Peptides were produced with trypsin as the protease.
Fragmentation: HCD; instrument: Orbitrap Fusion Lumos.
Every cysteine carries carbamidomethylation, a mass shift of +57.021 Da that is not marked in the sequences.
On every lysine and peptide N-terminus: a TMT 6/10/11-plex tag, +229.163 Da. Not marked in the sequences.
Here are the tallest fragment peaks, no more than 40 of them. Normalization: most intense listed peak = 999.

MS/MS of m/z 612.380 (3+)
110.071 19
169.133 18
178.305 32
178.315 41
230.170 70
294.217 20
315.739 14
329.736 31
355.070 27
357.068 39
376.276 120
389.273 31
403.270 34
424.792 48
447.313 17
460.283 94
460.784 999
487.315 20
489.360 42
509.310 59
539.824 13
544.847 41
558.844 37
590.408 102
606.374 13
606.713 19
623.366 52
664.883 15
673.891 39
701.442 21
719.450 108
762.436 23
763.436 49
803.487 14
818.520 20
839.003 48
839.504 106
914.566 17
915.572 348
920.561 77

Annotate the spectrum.
376.276 [y1 +K] | 489.360 [y2 +I] | 590.408 [y3 +T] | 719.450 [y4 +E] | 818.520 [y5 +V] | 915.572 [y6 +P] | 294.217 [b1++ +K] | 329.736 [b2++ +A] | 403.270 [b3++ +F] | 920.561 [b4 +D] | 460.784 [b4++] | 509.310 [b5++ +P] | 558.844 [b6++ +V] | 623.366 [b7++ +E] | 673.891 [b8++ +T] | 701.442 [y4-H2O] | 664.883 [b8-H2O++] | 606.374 [prec-H2O+++] | 230.170 [tag ion] | 606.713 [prec-H2O+++ isotope]

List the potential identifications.
- KAFDPVETIK 99%

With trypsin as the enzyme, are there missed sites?
Yes, 1; the enzyme did not cut after K1.

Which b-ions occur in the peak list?
b1, b2, b3, b4, b5, b6, b7 and b8.

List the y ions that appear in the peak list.
y1, y2, y3, y4, y5 and y6.